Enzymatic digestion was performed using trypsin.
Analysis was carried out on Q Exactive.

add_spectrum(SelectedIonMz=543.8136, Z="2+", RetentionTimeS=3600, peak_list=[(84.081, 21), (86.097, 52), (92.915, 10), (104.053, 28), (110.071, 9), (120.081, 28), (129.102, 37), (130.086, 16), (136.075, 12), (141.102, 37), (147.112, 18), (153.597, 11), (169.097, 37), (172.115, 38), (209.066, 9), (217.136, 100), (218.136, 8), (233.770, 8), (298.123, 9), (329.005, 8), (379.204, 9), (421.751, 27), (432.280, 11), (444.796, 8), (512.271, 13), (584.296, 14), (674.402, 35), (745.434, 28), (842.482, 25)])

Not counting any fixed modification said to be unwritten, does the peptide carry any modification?
No reportable modification.

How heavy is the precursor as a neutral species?
1085.613 Da; that is (m/z − 1.00728) times 2.

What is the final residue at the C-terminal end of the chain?
The residue is lysine (K).

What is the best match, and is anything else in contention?
MLPALETLAK 99%

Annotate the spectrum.
m/z 217.136: a2
m/z 86.097: imm. L/I
m/z 129.102: y1-H2O
m/z 141.102: PA-CO internal
m/z 169.097: PA internal
m/z 674.402: y6
m/z 104.053: imm. M
m/z 745.434: y7
m/z 421.751: y8++
m/z 842.482: y8
m/z 84.081: imm. K-NH3
m/z 147.112: y1
m/z 130.086: y1-NH3
m/z 512.271: PALET internal
m/z 432.280: y4

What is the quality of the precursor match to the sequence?
From the calculated m/z, 543.8150, an error of -2.6 ppm follows.

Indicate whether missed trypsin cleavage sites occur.
No, none.